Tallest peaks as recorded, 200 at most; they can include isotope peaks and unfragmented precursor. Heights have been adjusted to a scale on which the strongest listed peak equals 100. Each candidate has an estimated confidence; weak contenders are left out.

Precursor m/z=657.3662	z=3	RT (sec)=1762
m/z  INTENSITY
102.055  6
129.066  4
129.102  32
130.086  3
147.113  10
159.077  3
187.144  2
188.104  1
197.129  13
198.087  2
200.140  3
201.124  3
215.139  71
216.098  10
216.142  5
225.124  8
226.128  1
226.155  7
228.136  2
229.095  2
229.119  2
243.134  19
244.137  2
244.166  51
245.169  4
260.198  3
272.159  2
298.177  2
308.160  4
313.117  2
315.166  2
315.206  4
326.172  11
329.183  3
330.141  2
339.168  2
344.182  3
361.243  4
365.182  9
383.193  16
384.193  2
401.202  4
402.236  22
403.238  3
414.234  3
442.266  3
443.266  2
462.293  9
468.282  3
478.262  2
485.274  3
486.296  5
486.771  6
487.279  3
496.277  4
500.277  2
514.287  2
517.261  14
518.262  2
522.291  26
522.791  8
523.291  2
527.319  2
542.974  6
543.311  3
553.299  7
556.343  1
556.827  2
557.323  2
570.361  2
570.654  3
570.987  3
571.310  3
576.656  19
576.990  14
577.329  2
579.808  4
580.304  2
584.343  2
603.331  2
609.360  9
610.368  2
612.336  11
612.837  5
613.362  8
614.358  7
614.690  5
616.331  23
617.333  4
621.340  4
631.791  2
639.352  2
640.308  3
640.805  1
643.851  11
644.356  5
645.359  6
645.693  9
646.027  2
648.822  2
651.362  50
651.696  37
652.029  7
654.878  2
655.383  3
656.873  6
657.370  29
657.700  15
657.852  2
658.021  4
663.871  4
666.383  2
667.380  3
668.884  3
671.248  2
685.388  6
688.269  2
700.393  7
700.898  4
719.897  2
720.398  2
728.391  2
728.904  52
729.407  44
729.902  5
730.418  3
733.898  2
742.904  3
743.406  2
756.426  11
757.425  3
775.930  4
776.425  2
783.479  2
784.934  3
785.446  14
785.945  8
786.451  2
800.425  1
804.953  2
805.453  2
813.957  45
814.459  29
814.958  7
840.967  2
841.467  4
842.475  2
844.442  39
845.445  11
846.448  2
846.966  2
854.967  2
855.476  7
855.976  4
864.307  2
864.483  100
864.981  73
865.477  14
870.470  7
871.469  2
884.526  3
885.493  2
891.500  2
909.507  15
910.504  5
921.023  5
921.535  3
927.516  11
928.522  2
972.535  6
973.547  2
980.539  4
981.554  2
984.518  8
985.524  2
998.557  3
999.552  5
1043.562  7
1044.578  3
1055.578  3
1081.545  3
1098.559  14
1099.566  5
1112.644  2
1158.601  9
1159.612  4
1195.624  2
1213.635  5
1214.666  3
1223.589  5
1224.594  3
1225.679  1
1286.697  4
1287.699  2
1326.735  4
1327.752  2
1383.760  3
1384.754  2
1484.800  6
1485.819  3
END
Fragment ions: 147.113 y1+; 244.166 y2+; 315.206 y3+; 402.236 y4+; 517.261 y5+; 616.331 y6+; 844.442 y8+; 972.535 y9+; 486.771 y9++; 522.291 y10++; 1158.601 y11+; 579.808 y11++; 1286.697 y12+; 643.851 y12++; 700.393 y13++; 728.904 y14++; 785.446 y15++; 813.957 y16++; 542.974 y16+++; 864.483 y17++; 576.656 y17+++; 921.023 y18++; 243.134 b2+; 344.182 b3+; 401.202 b4+; 514.287 b5+; 571.310 b6+; 927.516 b9+; 998.557 b10+; 621.340 b12++; 784.934 b15++; 129.102 y1-H2O+; 130.086 y1-NH3+; 226.155 y2-H2O+; 298.177 y3-NH3+; 478.262 y9-NH3++; 719.897 y14-H2O++; 720.398 y14-NH3++; 804.953 y16-H2O++; 855.476 y17-H2O++; 225.124 b2-H2O+; 326.172 b3-H2O+; 383.193 b4-H2O+; 496.277 b5-H2O+; 553.299 b6-H2O+; 666.383 b7-H2O+; 909.507 b9-H2O+; 980.539 b10-H2O+; 612.336 b12-H2O++; 668.884 b13-H2O++; 775.930 b15-H2O++; 854.967 b17-H2O++; 102.055 a1+; 215.139 a2+; 486.296 a5+; 543.311 a6+; 651.362 precursor-H2O+++; 657.370 precursor+++; 159.077 internal-TG; 200.140 internal-AK; 201.124 internal-DI-CO; 228.136 internal-GLG; 229.119 internal-DI; 272.159 internal-LTG; 315.166 internal-KDA; 329.183 internal-TGLG; 414.234 internal-GLKD; 216.142 a2+ isotope; 226.128 b2-H2O+ isotope; 244.137 b2+ isotope; 245.169 y2+ isotope; 384.193 b4-H2O+ isotope; 403.238 y4+ isotope; 518.262 y5+ isotope; 522.791 y10++ isotope; 523.291 y10++ 2nd isotope; 576.990 y17+++ isotope; 577.329 y17+++ 2nd isotope; 612.837 b12-H2O++ isotope; 617.333 y6+ isotope; 644.356 y12++ isotope; 651.696 precursor-H2O+++ isotope; 652.029 precursor-H2O+++ 2nd isotope; 657.700 precursor+++ isotope; 700.898 y13++ isotope; 729.407 y14++ isotope; 729.902 y14++ 2nd isotope; 776.425 b15-H2O++ isotope; 785.945 y15++ isotope; 786.451 y15++ 2nd isotope; 805.453 y16-H2O++ isotope; 814.459 y16++ isotope; 814.958 y16++ 2nd isotope; 845.445 y8+ isotope; 846.448 y8+ 2nd isotope; 855.976 y17-H2O++ isotope; 864.981 y17++ isotope; 865.477 y17++ 2nd isotope; 910.504 b9-H2O+ isotope; 928.522 b9+ isotope; 1159.612 y11+ isotope; 1287.699 y12+ isotope
Peptide: ELTGLGLKDAKDIVDSAPK [confident]
Modified residues: none
Monoisotopic mass: 1969.0732 Da
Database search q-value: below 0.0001
Precursor neutral mass: 1969.077 Da
Residues whose order the peaks leave open: none
Probably co-isolated: TNNNNFFTTIK (2+, m/z 657.33): 216.098 b2+; 260.198 y2+; 330.141 b3+; 361.243 y3+; 462.293 y4+; 609.360 y5+; 756.426 y6+; 870.470 y7+; 984.518 y8+; 1098.559 y9+

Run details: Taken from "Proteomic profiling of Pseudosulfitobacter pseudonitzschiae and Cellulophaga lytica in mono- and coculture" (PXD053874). Organisms in this study: Cellulophaga lytica and Pseudosulfitobacter pseudonitzschiae. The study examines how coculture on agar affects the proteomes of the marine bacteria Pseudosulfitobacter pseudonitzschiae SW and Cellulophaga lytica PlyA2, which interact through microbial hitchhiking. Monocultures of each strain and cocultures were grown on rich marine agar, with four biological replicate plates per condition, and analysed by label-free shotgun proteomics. Conditions of this sample: material: cells from agar colonies; medium: RMAR agar (1.2% agar). Digestion enzyme: trypsin. Instrument used: Orbitrap Exploris 480. Fragmentation used: HCD.